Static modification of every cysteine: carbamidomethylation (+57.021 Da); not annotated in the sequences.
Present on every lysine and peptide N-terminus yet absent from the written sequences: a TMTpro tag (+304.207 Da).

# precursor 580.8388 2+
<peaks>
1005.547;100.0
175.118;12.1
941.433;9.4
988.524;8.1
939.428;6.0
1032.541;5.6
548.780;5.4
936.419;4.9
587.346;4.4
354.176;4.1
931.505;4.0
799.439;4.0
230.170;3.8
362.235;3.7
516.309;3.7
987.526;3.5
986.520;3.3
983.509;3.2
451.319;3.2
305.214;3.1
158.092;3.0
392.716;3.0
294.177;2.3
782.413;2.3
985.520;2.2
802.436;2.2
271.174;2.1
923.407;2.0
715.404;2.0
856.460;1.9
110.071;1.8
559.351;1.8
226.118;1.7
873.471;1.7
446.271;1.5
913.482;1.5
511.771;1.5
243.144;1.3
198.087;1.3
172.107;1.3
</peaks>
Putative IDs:
* GPGAQSALR	very strong, 99%
Modified residues: only the fixed ones
Elemental formula: C43[13C]7H86N14[15N]2O15
Precursor mass error: -0.3 ppm
Matched intensity: 20%
Bond coverage: 7 of 8
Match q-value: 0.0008
From protein: Small ribosomal subunit protein uS11 (Rps14, P62264)
Location: 109-117
Organism: Mus musculus
Measured neutral mass: 1159.663 Da
Termini: one end was not made by the enzyme
Order taken from the database: P2-G3
Assigned peaks: 158.092 -> y1-NH3, 175.118 -> y1, 271.174 -> y2-NH3, 305.214 -> cleaved tag, 362.235 -> b1, 446.271 -> y4, 516.309 -> b3, 559.351 -> a4, 587.346 -> b4, 715.404 -> b5, 782.413 -> y8-NH3, 799.439 -> y8, 802.436 -> b6, 873.471 -> b7

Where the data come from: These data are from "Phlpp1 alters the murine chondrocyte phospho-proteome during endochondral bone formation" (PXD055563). Taxonomy: Mus musculus. Sample details: material: chondrocytes; extract: total protein (unenriched); fraction: 10. The sample was digested using trypsin. Measurements were performed with Orbitrap Fusion Lumos as the instrument.